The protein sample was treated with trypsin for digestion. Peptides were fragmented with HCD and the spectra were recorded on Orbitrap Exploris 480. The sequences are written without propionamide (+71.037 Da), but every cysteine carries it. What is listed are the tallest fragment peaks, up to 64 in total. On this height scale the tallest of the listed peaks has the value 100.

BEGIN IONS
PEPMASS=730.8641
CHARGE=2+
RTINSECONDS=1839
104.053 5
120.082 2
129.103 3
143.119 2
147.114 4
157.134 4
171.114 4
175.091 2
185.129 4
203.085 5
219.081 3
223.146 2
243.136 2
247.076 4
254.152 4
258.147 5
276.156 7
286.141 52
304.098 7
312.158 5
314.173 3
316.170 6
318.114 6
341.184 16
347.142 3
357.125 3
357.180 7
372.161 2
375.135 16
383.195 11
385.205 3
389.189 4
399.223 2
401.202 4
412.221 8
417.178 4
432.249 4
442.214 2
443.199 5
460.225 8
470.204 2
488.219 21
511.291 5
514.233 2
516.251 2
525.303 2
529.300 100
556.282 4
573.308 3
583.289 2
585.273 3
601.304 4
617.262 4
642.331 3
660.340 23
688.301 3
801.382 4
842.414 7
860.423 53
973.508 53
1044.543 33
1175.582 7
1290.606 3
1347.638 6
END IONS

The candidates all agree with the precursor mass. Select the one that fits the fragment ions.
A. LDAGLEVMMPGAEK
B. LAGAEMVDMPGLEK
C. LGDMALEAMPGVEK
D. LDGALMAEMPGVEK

C, namely LGDMALEAMPGVEK. b and y ions matched: 4 for A, 4 for B, 17 for C and 12 for D.

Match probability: 99%
Interpreted peaks: 104.053 immonium M; 129.103 y1-H2O; 143.119 a2; 147.114 y1; 157.134 int AL-CO; 171.114 b2; 175.091 int MA-CO; 185.129 int AL; 203.085 int MA; 219.081 int DM-CO; 243.136 int LE; 247.076 int DM; 254.152 int PGV; 258.147 a3; 276.156 y2; 286.141 b3; 304.098 int GDM; 314.173 int ALE; 316.170 int MAL; 318.114 int DMA; 375.135 int GDMA; 383.195 int PGVE; 389.189 a4; 417.178 b4; 432.249 y4; 460.225 a5; 470.204 b5-H2O; 488.219 b5; 511.291 y5-H2O; 529.300 y5; 573.308 a6; 583.289 b6-H2O; 601.304 b6; 642.331 y6-H2O; 660.340 y6; 801.382 b8; 842.414 y8-H2O; 860.423 y8; 973.508 y9; 1044.543 y10; 1175.582 y11; 1290.606 y12; 1347.638 y13